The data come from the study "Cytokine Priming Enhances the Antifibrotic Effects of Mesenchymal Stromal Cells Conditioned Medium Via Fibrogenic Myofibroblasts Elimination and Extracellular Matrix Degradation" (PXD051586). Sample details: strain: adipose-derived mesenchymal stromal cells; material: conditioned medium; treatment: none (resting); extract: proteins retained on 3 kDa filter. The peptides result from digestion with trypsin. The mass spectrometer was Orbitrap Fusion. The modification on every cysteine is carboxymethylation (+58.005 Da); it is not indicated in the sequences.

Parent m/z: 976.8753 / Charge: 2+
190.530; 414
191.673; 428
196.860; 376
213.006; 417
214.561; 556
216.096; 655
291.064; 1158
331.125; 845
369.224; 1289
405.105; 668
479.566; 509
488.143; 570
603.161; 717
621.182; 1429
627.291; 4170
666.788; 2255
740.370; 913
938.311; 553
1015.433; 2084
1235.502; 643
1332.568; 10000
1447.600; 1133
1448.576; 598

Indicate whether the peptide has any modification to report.
No, none.

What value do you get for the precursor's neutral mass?
Computed: 1951.736 Da. Method: (m/z − 1.00728) × 2.

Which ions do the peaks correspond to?
216.096 int NT | 291.064 b2 | 331.125 int NTD | 369.224 y3 | 405.105 b3 | 488.143 b4-H2O | 603.161 b5-H2O | 621.182 b5 | 627.291 y5 | 666.788 y11^2 | 740.370 y6 | 938.311 b8 | 1015.433 y8 | 1235.502 y10 | 1332.568 y11 | 1447.600 y12

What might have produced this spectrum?
1) CENTDPGYNCLPCPPR	very strong

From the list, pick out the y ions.
y3, y5, y6, y8, y10, y11 and y12.

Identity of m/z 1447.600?
Peak m/z 1447.600 -> y12: the last 12 residues (DPGYNCLPCPPR), charge 1+.

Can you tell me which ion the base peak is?
The peak at m/z 1332.568 is the ion y11, which here means the last 11 residues (PGYNCLPCPPR), charge 1+.